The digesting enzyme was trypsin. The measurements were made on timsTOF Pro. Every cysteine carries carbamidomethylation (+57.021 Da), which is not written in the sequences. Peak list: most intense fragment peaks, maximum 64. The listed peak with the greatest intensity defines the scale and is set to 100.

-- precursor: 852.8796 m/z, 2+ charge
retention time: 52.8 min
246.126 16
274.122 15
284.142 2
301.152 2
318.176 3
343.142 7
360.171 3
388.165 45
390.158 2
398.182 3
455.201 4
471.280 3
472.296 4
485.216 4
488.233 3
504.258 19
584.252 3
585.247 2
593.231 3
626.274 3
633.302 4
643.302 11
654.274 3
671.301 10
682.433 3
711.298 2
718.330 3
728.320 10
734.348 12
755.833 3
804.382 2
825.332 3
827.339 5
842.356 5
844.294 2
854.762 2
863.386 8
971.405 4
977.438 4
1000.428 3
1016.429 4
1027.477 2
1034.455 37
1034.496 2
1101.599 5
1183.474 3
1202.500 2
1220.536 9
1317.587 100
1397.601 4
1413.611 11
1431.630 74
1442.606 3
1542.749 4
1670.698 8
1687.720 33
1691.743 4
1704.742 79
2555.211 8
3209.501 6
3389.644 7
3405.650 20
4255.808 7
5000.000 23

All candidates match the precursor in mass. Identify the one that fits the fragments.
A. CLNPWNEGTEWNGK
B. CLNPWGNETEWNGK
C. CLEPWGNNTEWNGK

Answer: B, CLNPWGNETEWNGK.

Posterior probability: 0.99
Explained peaks:
1317.587	y_11+
1704.742	prec+
1431.630	y_12+
388.165	b_3+
1034.455	y_9+
504.258	y_4+
246.126	a_2+
274.122	b_2+
734.348	y_6+
1413.611	y_12-H2O+
643.302	a_5+
671.301	b_5+
728.320	b_6+
1220.536	y_10+
863.386	y_7+
842.356	b_7+
633.302	y_5+
977.438	y_8+
485.216	b_4+
455.201	internal NPWG
971.405	b_8+
318.176	y_3+
360.171	a_3+
654.274	b_5-NH3+
398.182	internal NPW
825.332	b_7-NH3+
711.298	b_6-NH3+
284.142	internal PW
301.152	y_3-NH3+